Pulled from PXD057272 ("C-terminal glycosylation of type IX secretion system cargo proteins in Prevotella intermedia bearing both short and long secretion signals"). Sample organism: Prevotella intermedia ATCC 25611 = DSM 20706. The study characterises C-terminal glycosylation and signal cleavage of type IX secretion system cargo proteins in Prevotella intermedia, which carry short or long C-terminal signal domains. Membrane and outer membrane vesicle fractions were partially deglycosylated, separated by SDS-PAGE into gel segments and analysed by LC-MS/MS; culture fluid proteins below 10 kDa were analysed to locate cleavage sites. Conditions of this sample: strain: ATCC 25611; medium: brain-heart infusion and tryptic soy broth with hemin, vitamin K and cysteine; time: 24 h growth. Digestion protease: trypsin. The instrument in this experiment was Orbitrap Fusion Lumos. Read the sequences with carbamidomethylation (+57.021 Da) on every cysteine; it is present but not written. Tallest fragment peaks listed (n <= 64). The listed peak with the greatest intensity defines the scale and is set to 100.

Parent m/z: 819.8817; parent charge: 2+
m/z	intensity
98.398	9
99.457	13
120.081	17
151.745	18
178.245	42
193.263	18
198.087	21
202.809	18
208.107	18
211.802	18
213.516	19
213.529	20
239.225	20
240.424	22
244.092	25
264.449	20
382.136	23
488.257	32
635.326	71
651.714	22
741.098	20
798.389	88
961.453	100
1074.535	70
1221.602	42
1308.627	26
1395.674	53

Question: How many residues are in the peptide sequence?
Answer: Residues: 13.

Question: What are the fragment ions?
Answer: y7 = 961.453, y6 = 798.389, y5 = 635.326, y8 = 1074.535, y11 = 1395.674, y9 = 1221.602, y4 = 488.257, y10 = 1308.627, b2 = 244.092, immonium F = 120.081

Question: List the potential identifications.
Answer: QDSSFLYYFGQQR (near certain, 99%)

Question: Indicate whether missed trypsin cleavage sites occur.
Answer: None.

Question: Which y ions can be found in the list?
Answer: y4, y5, y6, y7, y8, y9, y10 and y11.

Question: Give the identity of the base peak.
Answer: m/z 961.453: y7, the last 7 residues (YYFGQQR), charge 1+.